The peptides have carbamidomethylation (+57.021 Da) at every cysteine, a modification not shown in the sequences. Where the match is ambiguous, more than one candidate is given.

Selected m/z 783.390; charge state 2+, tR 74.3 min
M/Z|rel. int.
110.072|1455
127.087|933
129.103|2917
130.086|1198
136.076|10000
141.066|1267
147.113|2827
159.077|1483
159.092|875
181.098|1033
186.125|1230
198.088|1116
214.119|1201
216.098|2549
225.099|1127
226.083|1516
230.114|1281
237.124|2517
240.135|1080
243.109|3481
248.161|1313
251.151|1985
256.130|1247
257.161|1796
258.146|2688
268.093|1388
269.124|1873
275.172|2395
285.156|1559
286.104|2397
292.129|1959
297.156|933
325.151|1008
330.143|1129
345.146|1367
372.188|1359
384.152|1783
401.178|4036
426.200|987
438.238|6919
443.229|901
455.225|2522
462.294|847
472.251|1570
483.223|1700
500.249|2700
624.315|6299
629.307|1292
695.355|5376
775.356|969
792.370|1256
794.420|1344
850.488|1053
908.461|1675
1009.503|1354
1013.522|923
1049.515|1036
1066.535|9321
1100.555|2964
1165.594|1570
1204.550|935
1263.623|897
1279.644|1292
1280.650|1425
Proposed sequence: ASQNVGTNVAWYQK
Assignment confidence: 0.99
Calculated monoisotopic mass: 1564.7634 Da | Bonds covered: 12 of 13 | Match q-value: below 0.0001 | Stretches of unproven order: A1-S2
Marked peaks: 129.103 y(1)-H2O, 130.086 y(1)-NH3, 136.076 immonium Y, 141.066 b(2)-H2O, 147.113 y(1), 159.077 b(2), 159.092 immonium W, 186.125 int. NV-CO, 198.088 int. SQ-H2O, 214.119 int. NV, 216.098 int. SQ, 243.109 int. QN, 257.161 y(2)-H2O, 258.146 y(2)-NH3, 269.124 b(3)-H2O, 275.172 y(2), 285.156 int. NVA, 292.129 int. YQ, 330.143 int. SQN, 372.188 int. NVGT, 384.152 b(4)-NH3, 401.178 b(4), 438.238 y(3), 472.251 a(5), 483.223 b(5)-NH3, 500.249 b(5), 624.315 y(4), 695.355 y(5), 794.420 y(6), 908.461 y(7), 1009.503 y(8), 1049.515 y(9)-NH3, 1066.535 y(9), 1165.594 y(10), 1279.644 y(11), 1280.650 y(11) 13C

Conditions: Peptides were produced with trypsin as the protease. Fragmentation: HCD; instrument: Q Exactive HF.